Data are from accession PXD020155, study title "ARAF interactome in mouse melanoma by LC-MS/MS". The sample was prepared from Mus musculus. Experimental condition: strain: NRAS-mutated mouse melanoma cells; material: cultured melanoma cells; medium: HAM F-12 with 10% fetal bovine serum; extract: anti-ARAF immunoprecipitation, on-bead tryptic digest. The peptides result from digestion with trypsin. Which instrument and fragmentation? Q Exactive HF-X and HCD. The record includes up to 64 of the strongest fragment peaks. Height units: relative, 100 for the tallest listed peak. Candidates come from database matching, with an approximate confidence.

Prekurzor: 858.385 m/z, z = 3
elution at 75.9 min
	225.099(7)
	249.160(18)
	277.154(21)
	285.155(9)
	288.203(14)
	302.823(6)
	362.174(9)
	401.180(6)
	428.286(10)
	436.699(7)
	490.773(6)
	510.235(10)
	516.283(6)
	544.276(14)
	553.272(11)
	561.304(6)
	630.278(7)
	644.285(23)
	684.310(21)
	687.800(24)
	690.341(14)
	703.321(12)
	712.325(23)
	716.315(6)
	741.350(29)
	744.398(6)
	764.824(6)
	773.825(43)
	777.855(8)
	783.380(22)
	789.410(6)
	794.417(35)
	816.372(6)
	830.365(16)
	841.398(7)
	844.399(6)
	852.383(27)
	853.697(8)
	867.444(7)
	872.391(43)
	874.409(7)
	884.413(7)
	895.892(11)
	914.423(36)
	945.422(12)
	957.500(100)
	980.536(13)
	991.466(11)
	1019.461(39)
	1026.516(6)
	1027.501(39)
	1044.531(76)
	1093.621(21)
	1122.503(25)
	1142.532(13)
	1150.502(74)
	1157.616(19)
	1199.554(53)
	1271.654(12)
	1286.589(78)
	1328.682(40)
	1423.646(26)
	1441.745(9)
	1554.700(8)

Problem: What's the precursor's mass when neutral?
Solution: With 1.00728 as the proton mass, (m/z − 1.00728) × 3 = 2572.133 Da.

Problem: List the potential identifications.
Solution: RDEAPTAMFMHSGDIMVMSGFSR (99%)

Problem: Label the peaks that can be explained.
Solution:
553.272 → y5
684.310 → y6 +M
783.380 → y7 +V
914.423 → y8 +M
1027.501 → y9 +I
1142.532 → y10 +D
1199.554 → y11 +G
1286.589 → y12 +S
1423.646 → y13 +H
712.325 → y13++
1554.700 → y14 +M
777.855 → y14++
401.180 → b3 +RDE
741.350 → b7
872.391 → b8 +M
436.699 → b8++
1019.461 → b9 +F
510.235 → b9++
1150.502 → b10 +M
644.285 → b11++ +H
687.800 → b12++ +S
716.315 → b13++ +G
773.825 → b14++ +D
830.365 → b15++ +I
895.892 → b16++ +M
945.422 → b17++ +V
703.321 → y13-H2O++
362.174 → b7-H2O++
764.824 → b14-H2O++
844.399 → a8
991.466 → a9
1122.503 → a10
852.383 → prec-H2O+++
225.099 → int. HS

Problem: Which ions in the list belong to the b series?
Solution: b3, b7, b8, b9, b10, b11, b12, b13, b14, b15, b16 and b17.

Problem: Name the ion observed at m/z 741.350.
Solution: m/z 741.350 is identified as b7, representing the first 7 residues (RDEAPTA), charge 1+.

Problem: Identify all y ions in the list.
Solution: y5, y6, y7, y8, y9, y10, y11, y12, y13 and y14.